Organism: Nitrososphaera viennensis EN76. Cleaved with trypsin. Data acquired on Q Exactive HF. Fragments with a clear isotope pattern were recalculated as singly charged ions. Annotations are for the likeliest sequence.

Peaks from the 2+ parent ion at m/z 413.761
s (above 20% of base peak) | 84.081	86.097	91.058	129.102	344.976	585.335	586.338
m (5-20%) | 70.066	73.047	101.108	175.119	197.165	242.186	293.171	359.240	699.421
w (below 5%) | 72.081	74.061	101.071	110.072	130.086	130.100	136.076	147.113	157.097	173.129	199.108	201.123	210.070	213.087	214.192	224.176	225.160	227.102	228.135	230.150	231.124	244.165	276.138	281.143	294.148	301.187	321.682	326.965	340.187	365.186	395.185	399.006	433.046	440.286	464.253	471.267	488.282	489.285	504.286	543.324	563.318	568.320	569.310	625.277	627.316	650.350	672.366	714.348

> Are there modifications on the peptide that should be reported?
No.

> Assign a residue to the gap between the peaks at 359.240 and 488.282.
The observed gap, 129.042, agrees with the residue mass of glutamate (E), 129.043.

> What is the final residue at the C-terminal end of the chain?
R = arginine.

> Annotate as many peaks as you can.
175.119 -> y_1 +R | 359.240 -> y_3 +LA | 488.282 -> y_4 +E | 585.335 -> y_5 +P | 293.171 -> y_5^2+ | 242.186 -> b_2 +KI | 224.176 -> b_2-H2O | 225.160 -> b_2-NH3 | 101.108 -> a_1 | 214.192 -> a_2 | 340.187 -> internal-IPE | 70.066 -> P immonium | 84.081 -> K-NH3 immonium | 86.097 -> L/I immonium

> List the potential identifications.
KIPELAR
Assignment confidence: probable, 95%
Competing matches: none close

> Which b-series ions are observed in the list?
b2.

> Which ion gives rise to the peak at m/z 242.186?
Identity of m/z 242.186: b_2 - the first 2 residues (KI), charge 1+.

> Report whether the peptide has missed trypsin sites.
Number missed: 1, directly after K1.

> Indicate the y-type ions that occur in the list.
y1, y3, y4 and y5.